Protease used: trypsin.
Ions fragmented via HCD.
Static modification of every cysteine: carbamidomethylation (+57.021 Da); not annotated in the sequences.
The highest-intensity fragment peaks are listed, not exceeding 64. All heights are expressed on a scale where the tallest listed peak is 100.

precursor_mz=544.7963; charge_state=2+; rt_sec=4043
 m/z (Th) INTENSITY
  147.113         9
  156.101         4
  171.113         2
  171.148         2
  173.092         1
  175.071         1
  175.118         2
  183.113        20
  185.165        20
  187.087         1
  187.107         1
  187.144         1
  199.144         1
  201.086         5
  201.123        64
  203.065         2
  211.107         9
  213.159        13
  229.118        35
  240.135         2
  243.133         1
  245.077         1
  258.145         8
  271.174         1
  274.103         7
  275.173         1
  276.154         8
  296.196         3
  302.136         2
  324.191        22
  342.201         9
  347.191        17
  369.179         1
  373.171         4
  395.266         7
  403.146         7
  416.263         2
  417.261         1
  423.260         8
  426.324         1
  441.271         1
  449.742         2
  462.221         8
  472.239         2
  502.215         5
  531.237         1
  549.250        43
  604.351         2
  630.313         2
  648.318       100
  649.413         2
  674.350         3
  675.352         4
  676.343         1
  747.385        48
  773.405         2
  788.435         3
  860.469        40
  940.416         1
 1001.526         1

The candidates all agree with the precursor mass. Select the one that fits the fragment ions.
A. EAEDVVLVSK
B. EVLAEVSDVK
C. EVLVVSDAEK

C, EVLVVSDAEK.

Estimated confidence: 99%
Annotated peaks: 147.113 (y1) | 171.148 (internal-VV-CO) | 173.092 (internal-AE-CO) | 175.071 (internal-SD-CO) | 185.165 (internal-VL-CO) | 187.107 (internal-VS) | 199.144 (internal-VV) | 201.086 (internal-AE) | 201.123 (a2) | 203.065 (internal-SD) | 211.107 (b2-H2O) | 213.159 (internal-VL) | 229.118 (b2) | 258.145 (y2-H2O) | 274.103 (internal-SDA) | 276.154 (y2) | 302.136 (internal-VSD) | 324.191 (b3-H2O) | 342.201 (b3) | 347.191 (y3) | 373.171 (internal-VSDA) | 403.146 (internal-SDAE) | 423.260 (b4-H2O) | 441.271 (b4) | 462.221 (y4) | 531.237 (y5-H2O) | 549.250 (y5) | 630.313 (y6-H2O) | 648.318 (y6) | 747.385 (y7) | 860.469 (y8)